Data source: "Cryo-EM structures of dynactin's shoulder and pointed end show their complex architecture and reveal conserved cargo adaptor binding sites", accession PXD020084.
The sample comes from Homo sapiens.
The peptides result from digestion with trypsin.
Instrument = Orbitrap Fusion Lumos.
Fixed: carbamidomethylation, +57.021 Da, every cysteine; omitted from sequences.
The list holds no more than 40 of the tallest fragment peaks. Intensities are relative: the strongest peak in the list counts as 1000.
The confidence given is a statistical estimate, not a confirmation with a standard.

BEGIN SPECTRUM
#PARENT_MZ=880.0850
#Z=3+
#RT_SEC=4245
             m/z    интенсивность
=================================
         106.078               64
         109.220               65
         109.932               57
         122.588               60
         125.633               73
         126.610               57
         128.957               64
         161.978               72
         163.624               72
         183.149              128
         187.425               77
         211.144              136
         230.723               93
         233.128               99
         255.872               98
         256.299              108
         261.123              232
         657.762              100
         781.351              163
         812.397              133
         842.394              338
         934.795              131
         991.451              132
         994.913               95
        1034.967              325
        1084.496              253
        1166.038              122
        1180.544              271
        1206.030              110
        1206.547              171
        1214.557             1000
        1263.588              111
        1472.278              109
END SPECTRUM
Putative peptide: LPPYVSNMDRLGDSELAMVCSQR, 90%
PTMs: only the fixed ones
Calculated monoisotopic mass: 2637.2349 Da
Bonds covered: 7 of 22
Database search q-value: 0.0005
Protein match: WD repeat-containing protein 91 (WDR91, A4D1P6)
Position in protein: 227-249
Organism: Homo sapiens
Neutral mass: 2637.233 Da
Ion assignments:
- a2, 183.149
- b2, 211.144
- internal PY-28, 233.128
- internal PY, 261.123
- y22^3+, 842.394
- y17^2+, 991.451
- y18^2+, 1034.967
- y19^2+, 1084.496
- y20^2+, 1166.038
- y10, 1180.544
- y21-17^2+, 1206.030
- y21^2+, 1214.557